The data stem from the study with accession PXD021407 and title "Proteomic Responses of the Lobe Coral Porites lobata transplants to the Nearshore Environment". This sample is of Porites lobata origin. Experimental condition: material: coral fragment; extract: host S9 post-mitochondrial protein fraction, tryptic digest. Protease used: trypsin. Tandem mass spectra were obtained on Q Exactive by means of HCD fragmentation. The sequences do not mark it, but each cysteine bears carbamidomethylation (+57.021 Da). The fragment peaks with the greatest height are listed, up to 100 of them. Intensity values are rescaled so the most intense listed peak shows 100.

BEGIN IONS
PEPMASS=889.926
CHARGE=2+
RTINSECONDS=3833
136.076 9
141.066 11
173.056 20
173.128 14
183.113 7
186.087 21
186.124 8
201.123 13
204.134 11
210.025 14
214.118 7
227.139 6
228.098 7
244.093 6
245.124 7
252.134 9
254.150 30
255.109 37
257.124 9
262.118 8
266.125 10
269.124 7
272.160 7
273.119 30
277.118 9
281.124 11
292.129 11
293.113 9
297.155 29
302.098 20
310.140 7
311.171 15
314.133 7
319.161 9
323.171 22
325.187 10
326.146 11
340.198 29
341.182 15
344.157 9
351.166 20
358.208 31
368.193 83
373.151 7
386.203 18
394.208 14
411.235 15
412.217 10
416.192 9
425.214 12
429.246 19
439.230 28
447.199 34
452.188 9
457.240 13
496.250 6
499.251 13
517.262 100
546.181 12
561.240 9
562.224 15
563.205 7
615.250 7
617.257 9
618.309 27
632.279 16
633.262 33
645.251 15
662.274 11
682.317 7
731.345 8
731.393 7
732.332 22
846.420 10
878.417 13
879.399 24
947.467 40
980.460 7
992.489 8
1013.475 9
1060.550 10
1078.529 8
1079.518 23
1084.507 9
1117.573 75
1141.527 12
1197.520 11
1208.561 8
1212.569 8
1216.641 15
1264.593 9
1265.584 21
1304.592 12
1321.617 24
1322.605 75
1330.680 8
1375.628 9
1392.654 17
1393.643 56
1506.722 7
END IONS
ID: GDEFNVGITDLTPTDGK (almost certain)
Monoisotopic mass: 1777.8370 Da
Bond coverage: 13 of 16
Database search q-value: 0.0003
Precursor neutral mass: 1777.837 Da
Peaks accounted for: 173.06 -> b2 | 186.12 -> y2-H2O | 204.13 -> y2 | 254.15 -> internal GIT-H2O | 272.16 -> internal GIT | 302.10 -> b3 | 314.13 -> internal PTD | 319.16 -> y3 | 499.25 -> y5-H2O | 517.26 -> y5 | 546.18 -> b5-NH3 | 563.21 -> b5 | 618.31 -> y6 | 645.25 -> b6-NH3 | 662.27 -> b6 | 731.39 -> y7 | 846.42 -> y8 | 947.47 -> y9 | 1060.55 -> y10 | 1117.57 -> y11 | 1216.64 -> y12 | 1330.68 -> y13